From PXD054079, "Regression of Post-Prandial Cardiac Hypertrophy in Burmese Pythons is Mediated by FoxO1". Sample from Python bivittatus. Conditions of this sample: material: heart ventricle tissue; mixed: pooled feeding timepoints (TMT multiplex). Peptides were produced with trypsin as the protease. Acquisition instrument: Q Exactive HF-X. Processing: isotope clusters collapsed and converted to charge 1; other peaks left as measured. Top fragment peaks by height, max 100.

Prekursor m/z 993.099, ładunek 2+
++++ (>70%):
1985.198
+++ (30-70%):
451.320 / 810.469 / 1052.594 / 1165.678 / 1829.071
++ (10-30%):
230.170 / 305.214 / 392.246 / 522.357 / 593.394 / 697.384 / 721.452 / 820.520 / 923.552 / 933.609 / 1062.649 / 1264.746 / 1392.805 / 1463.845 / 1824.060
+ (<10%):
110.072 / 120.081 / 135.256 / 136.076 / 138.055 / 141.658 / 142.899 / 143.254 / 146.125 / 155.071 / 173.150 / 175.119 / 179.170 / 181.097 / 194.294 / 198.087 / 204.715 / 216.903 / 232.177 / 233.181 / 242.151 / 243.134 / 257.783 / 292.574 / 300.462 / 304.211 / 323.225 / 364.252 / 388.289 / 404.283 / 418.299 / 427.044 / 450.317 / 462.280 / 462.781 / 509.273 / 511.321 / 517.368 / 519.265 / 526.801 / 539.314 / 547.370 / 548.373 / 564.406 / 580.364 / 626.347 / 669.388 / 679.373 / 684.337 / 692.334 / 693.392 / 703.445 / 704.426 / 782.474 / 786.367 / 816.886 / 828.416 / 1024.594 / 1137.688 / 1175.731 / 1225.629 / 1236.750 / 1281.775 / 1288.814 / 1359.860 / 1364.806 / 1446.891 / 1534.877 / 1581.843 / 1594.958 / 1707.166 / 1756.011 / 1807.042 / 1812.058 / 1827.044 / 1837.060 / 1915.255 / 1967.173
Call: [TMTpro]-SFSALLELVQAAK[TMTpro]
P(correct): 0.99
Monoisotopic mass: 1984.1854 Da
Share of listed intensity explained: 71%
Cleavages seen: 12 of 12
Organism: Python bivittatus
Order not shown by the fragments: none
Annotated peaks:
120.081: Imm-F
243.134: internal LE
305.214: tag ion
364.252: a1
392.246: b1
451.320: y1
511.321: a2
522.357: y2
539.314: b2
593.394: y3
626.347: b3
669.388: a4
679.373: b4-H2O
697.384: b4
703.445: y4-H2O
704.426: y4-NH3
721.452: y4
782.474: a5
810.469: b5
820.520: y5
923.552: b6
933.609: y6
1024.594: a7
1052.594: b7
1062.649: y7
1137.688: a8
1165.678: b8
1175.731: y8
1236.750: a9
1264.746: b9
1288.814: y9
1359.860: y10
1364.806: a10
1392.805: b10
1446.891: y11
1463.845: b11
1534.877: b12
1985.198: p